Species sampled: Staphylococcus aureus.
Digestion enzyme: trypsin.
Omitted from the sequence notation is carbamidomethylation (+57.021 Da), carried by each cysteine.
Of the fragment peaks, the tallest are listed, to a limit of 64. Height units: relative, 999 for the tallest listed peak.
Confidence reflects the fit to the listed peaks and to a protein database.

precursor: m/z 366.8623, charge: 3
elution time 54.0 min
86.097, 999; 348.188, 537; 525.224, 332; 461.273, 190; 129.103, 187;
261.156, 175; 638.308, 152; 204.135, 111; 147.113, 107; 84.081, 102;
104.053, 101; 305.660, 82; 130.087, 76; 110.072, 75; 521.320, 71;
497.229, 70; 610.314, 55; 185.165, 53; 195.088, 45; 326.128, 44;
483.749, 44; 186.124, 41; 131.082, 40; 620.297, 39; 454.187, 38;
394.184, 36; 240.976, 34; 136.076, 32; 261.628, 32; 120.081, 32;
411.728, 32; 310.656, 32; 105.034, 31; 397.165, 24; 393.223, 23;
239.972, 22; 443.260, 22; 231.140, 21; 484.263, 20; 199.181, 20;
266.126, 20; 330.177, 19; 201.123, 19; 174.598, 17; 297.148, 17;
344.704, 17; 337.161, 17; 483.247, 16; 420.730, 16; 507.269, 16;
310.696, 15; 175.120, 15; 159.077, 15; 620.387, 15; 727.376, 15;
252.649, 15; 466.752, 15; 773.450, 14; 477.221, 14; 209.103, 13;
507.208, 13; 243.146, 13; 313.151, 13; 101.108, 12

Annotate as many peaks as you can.
ion	m/z
immonium L/I	86.097
y4	348.188
b6	525.224
y5	461.273
y1-H2O	129.103
y3	261.156
b7	638.308
y2	204.135
y1	147.113
immonium K-NH3	84.081
immonium M	104.053
y1-NH3	130.087
immonium H	110.072
a6	497.229
a7	610.314
internal GH	195.088
b3	326.128
y2-H2O	186.124
y3^2	131.082
b7-H2O	620.297
b5	454.187
b7-H2O^2	310.656
b4	397.165
y5-H2O	443.260
y5^2	231.140
internal GHA	266.126
y4-H2O	330.177
internal IS	201.123
y4^2	174.598
internal HAGA	337.161
y9	773.450
internal HA	209.103
b6-H2O	507.208
y3-H2O	243.146
immonium K	101.108

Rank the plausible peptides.
MGHAGAIISGGK
P(correct): 99%

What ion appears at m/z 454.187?
That's b5 at m/z 454.187, in other words the first 5 residues (MGHAG), charge 1+.

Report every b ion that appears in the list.
b3, b4, b5, b6 and b7.

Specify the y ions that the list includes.
y1, y2, y3, y4, y5 and y9.